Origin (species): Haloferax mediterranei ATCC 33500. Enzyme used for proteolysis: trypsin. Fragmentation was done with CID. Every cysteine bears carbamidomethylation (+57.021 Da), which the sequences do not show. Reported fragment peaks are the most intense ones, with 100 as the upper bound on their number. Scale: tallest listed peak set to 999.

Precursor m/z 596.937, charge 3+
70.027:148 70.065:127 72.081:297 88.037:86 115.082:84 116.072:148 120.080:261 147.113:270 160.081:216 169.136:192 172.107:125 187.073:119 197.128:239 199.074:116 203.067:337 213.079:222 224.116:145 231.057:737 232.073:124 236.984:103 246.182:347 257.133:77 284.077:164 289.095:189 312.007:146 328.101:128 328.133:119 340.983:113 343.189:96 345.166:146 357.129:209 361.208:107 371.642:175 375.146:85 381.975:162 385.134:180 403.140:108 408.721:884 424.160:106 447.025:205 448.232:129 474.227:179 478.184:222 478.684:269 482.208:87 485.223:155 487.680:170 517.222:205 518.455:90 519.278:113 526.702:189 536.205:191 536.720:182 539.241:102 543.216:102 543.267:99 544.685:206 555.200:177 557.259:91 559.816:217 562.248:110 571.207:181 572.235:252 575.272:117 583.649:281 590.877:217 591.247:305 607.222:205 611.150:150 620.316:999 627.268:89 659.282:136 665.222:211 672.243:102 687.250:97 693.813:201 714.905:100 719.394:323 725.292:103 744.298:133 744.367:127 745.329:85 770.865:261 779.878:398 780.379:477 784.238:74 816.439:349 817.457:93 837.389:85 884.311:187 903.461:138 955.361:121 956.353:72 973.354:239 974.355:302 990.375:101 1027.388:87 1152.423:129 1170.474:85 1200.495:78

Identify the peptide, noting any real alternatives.
DDATFHNGDPVTASDVK
Match probability: 99%
Competing matches: n/a

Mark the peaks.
[(70.065, "immonium P"), (72.081, "immonium V"), (115.082, "y2-NH3++"), (120.080, "immonium F"), (147.113, "y1"), (187.073, "int. DA"), (197.128, "int. PV"), (203.067, "a2"), (231.057, "b2"), (246.182, "y2"), (361.208, "y3"), (385.134, "b4-H2O"), (403.140, "b4"), (408.721, "y8++"), (448.232, "y4"), (478.184, "b9-H2O++"), (478.684, "b9-H2O++ M+1"), (519.278, "y5"), (526.702, "b10-H2O++"), (543.267, "y11-NH3++"), (620.316, "y6"), (627.268, "b12-NH3++"), (719.394, "y7"), (744.367, "y14++"), (770.865, "y15-H2O++"), (779.878, "y15++"), (780.379, "y15++ M+1"), (816.439, "y8"), (837.389, "y16++"), (955.361, "b9-H2O"), (956.353, "b9-NH3"), (973.354, "b9")]

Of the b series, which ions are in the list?
b2, b4 and b9.

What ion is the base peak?
The signal at m/z 620.316 is annotated y6: the last 6 residues (TASDVK), charge 1+.

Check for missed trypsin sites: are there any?
No, none.

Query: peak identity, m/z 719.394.
m/z 719.394: y7, the last 7 residues (VTASDVK), charge 1+.